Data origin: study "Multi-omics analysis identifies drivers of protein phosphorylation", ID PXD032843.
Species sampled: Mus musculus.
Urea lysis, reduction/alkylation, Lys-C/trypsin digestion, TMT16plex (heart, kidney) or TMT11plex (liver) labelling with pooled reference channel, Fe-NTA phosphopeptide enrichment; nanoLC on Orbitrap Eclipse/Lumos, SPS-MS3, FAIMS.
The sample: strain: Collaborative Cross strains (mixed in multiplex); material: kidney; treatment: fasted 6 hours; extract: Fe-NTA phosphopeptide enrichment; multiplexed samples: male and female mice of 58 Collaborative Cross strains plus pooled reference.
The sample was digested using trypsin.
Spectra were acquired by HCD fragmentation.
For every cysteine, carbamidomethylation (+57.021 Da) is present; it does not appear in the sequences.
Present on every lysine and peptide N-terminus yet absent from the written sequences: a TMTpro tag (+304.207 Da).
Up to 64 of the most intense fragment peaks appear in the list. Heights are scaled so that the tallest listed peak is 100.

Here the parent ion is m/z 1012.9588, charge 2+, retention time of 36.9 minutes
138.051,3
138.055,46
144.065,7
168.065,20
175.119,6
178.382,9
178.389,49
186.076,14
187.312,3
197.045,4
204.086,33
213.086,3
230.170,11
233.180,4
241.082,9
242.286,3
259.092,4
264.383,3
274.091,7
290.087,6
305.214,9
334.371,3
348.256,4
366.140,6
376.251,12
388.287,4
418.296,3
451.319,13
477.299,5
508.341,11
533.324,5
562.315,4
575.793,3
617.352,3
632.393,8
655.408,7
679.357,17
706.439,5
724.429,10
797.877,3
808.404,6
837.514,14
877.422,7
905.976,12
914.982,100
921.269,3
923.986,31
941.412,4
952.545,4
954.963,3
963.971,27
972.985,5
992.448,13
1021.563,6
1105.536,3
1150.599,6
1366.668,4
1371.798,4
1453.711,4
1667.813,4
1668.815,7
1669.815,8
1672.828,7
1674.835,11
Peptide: ATSDES[+79.9663]DIS[+79.9663]FGK [0.99]
Modifications: phosphorylation on S6 and phosphorylation on S9; Molecular formula: C68[13C]14H133N15[15N]4O35P2; Calculated mass: 2023.9038 Da; Error: -0.4 ppm; Share of listed intensity explained: 24%; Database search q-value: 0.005; From protein: Claudin-15 (Cldn15, Q9Z0S5); Protein's organism: Mus musculus; Precursor neutral mass: 2023.903 Da
Fragment matches:
305.214: cleaved tag
348.256: a1
376.251: b1
451.319: y1
477.299: b2
508.341: y2
655.408: y3
679.357: b4
724.429: y4-H3PO4
808.404: b5
837.514: y5-H3PO4
877.422: b6-H3PO4
952.545: y6-H3PO4
963.971: precursor-H3PO4^2+
992.448: b7-H3PO4
1105.536: b8-H3PO4